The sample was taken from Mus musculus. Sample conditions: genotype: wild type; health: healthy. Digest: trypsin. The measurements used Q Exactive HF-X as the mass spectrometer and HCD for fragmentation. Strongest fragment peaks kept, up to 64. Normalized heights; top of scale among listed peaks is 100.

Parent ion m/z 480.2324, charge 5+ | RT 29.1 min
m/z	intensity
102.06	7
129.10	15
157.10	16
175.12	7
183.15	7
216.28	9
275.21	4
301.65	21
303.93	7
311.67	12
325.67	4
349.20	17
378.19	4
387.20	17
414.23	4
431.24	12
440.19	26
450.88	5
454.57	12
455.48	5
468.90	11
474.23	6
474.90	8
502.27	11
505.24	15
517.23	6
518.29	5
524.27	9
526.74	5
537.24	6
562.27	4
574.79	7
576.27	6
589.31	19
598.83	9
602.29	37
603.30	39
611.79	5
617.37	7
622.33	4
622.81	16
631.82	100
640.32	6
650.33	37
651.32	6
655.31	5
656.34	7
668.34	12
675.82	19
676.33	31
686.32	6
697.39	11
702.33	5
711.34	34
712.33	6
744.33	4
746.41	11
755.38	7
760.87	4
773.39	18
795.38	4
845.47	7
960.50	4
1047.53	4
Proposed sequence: ESYRGHQGHVAAGAVSSTPSNER
Conf.: 90%
Modified residues: none | Molecular formula: C98H153N35O36 | Error: +1.6 ppm | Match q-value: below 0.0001 | Protein match: Synemin (Synm, Q70IV5)
Marked peaks: 102.06 [a1], 175.12 [y1], 301.65 [y5 2+], 450.88 [b13 3+], 505.24 [y4], 526.74 [b9 2+], 576.27 [b10 2+], 602.29 [y5], 611.79 [b11 2+], 675.82 [b13 2+], 686.32 [y6-NH3], 702.33 [b14-H2O 2+], 711.34 [b14 2+], 760.87 [b15 2+], 795.38 [b16-H2O 2+]